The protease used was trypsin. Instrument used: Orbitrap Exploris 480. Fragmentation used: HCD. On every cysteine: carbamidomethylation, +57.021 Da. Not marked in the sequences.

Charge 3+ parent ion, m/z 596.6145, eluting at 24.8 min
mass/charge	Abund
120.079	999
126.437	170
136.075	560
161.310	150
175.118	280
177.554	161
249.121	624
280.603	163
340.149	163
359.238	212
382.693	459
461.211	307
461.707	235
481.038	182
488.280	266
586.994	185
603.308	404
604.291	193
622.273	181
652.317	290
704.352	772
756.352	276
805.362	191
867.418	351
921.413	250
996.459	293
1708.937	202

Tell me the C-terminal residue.
Arginine, written R.

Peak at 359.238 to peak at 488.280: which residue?
The gap is 129.042, which matches glutamate (E), residue mass 129.043.

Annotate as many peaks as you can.
  175.118 y1 +R
  359.238 y3 +AL
  488.280 y4 +E
  603.308 y5 +D
  704.352 y6 +T
  867.418 y7 +Y
  996.459 y8 +E
  652.317 y11^2 +HGI
  622.273 b5
  340.149 b6^2 +G
  921.413 b8 +IE
  461.211 b8^2
  249.121 a2
  120.079 immonium F
  136.075 immonium Y

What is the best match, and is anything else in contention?
FEAHHGIEYTDEALR (prob. 99%)

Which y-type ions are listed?
y1, y3, y4, y5, y6, y7, y8 and y11.